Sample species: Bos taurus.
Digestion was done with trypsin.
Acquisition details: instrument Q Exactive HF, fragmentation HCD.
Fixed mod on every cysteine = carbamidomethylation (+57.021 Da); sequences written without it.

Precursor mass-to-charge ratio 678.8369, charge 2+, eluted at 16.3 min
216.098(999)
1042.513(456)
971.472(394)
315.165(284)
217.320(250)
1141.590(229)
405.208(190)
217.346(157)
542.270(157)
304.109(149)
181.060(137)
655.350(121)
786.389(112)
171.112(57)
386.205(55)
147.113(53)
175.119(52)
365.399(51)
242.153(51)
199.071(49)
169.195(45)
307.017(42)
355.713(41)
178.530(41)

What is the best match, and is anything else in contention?
SQVAGQMLHGGGSK
Probability: 99%

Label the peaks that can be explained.
* 147.113 = y1
* 171.112 = VA internal
* 199.071 = b2-NH3
* 216.098 = b2
* 315.165 = b3
* 386.205 = b4
* 405.208 = y5
* 542.270 = y6
* 655.350 = y7
* 786.389 = y8
* 971.472 = y10
* 1042.513 = y11
* 1141.590 = y12